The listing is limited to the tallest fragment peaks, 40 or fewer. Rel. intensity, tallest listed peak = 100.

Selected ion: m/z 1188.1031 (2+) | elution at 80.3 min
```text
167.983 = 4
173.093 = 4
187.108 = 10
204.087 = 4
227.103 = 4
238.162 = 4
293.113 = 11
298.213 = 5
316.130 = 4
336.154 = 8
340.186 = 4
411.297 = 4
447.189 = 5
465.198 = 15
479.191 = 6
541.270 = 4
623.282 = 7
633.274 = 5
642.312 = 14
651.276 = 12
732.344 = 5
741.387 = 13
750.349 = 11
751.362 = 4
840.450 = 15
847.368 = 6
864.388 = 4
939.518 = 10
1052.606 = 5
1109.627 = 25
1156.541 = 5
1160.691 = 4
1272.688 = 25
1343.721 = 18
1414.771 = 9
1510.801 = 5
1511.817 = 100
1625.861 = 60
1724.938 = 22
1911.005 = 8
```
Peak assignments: 238.16 y(2), 541.27 y(5), 642.31 y(6), 741.39 y(7), 840.45 y(8), 939.52 y(9), 1052.61 y(10), 1109.63 y(11), 1272.69 y(12), 1343.72 y(13), 1414.77 y(14), 1511.82 y(15), 1625.86 y(16), 1724.94 y(17), 1911.01 y(18), 173.09 b(2), 336.15 b(3), 465.20 b(4), 651.28 b(5), 750.35 b(6), 864.39 b(7), 447.19 b(4)-H2O, 633.27 b(5)-H2O, 732.34 b(6)-H2O, 847.37 b(7)-NH3, 623.28 a(5), 293.11 internal YE, 298.21 internal VVV, 316.13 internal EW, 411.30 internal LVVV, 479.19 internal YEW
Putative IDs:
1. TAYEWVNPAAYGLVVVTSSEGR(+6), probability 99%
Modified residues: a heavy SILAC label on R22; Calculated mass: 2374.1901 Da; Matched intensity: 91%; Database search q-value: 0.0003; Protein: E3 ubiquitin-protein ligase HECTD1 (HECTD1, Q9ULT8); Neutral mass: 2374.192 Da

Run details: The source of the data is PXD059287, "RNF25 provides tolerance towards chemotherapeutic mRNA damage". Species sampled: Homo sapiens. Conditions of this sample: strain: HAP1; material: cells; dose: 5 µM; time: 4 hours; extract: diGly (ubiquitin remnant) peptide enrichment. Peptides were generated by digestion with trypsin. Peptides were fragmented with HCD and the spectra were recorded on Q Exactive Plus.